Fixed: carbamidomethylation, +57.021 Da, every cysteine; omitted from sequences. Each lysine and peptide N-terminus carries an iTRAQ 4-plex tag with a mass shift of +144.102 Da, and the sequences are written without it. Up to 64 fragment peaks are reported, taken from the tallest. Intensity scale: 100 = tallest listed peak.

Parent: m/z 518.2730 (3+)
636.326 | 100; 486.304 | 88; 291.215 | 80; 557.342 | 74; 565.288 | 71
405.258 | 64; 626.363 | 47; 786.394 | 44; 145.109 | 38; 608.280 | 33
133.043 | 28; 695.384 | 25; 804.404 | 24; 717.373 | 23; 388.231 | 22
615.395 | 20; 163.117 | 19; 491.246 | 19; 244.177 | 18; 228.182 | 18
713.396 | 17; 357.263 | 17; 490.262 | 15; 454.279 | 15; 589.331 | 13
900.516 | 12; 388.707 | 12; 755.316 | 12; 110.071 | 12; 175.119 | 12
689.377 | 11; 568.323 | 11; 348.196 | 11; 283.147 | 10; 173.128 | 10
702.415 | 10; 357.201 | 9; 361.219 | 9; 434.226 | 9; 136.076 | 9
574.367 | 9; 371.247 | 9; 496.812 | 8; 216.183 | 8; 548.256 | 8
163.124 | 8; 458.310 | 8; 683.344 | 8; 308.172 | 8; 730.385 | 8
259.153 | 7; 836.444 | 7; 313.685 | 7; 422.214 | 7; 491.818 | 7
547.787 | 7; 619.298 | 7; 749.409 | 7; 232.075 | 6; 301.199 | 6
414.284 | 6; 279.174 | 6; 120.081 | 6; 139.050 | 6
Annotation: 291.22 -> y1, 405.26 -> y2, 565.29 -> y3, 283.15 -> y3++, 636.33 -> y4, 749.41 -> y5, 836.44 -> y6, 244.18 -> b1, 357.26 -> b2, 486.30 -> b3, 557.34 -> b4, 717.37 -> b5, 804.40 -> b6, 388.23 -> y2-NH3, 619.30 -> y4-NH3, 786.39 -> b6-H2O, 216.18 -> a1, 458.31 -> a3, 689.38 -> a5, 232.08 -> internal AC, 133.04 -> immonium C(cam), 145.11 -> intact tag
Sequence: VLEACSIACNK, 99%
Modifications: only the fixed ones
Theoretical neutral mass: 1551.7993 Da
Precursor error: -1.4 ppm
Protein: Serine hydroxymethyltransferase, cytosolic (Shmt1, P50431)
Position in protein: 370-380
Taxon: Mus musculus

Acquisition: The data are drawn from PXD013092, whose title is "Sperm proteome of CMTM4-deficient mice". Species: Mus musculus. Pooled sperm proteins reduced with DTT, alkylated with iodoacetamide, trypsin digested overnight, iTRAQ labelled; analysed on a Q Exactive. Recorded for this sample: material: sperm; itraq mix: Cmtm4 knockout and wild type. Enzyme used for proteolysis: trypsin. Acquired on Q Exactive.